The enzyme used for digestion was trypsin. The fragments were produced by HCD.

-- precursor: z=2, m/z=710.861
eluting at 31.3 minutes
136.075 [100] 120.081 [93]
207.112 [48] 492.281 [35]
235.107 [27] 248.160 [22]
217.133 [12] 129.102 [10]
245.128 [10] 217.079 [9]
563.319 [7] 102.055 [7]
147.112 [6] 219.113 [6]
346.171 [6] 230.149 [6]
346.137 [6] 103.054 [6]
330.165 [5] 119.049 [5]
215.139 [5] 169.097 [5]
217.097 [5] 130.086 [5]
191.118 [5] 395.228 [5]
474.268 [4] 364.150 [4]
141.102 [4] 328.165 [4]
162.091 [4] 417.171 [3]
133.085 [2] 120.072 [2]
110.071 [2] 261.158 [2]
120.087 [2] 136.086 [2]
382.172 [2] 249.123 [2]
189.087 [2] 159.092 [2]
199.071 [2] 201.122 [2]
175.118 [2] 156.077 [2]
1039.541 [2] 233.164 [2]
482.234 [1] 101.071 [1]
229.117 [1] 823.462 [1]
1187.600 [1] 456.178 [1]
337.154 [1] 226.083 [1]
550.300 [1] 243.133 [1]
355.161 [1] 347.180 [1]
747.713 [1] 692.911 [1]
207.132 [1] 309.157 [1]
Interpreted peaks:
| m/z | ion |
|---|---|
| 147.112 | y1 |
| 248.160 | y2 |
| 395.228 | y3 |
| 492.281 | y4 |
| 563.319 | y5 |
| 823.462 | y7 |
| 1039.541 | y9 |
| 235.107 | b2 |
| 382.172 | b3 |
| 129.102 | y1-18 |
| 130.086 | y1-17 |
| 230.149 | y2-18 |
| 474.268 | y4-18 |
| 347.180 | y6-17(2+) |
| 217.097 | b2-18 |
| 207.112 | a2 |
| 141.102 | int. AP-28 |
| 169.097 | int. AP |
| 189.087 | int. SE-28 |
| 191.118 | int. AF-28 |
| 199.071 | int. SE-18 |
| 215.139 | int. EI-28 |
| 217.079 | int. SE |
| 217.133 | int. PF-28 |
| 219.113 | int. AF |
| 233.164 | int. IF-28 |
| 243.133 | int. EI |
| 245.128 | int. PF |
| 249.123 | int. FT |
| 261.158 | int. IF |
| 330.165 | int. SEI |
| 346.137 | int. FSE-18 |
| 364.150 | int. FSE |
| 102.055 | immonium E |
| 120.081 | immonium F |
| 136.075 | immonium Y |
Rank 1: YAFSEIFAPFTK, probability 0.99
Mods: none
Backbone bonds with an ion: 8 of 11
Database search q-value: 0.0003
Measured neutral mass: 1419.707 Da
Stretches of unproven order: Y1-A2, S4-E5, I6-F7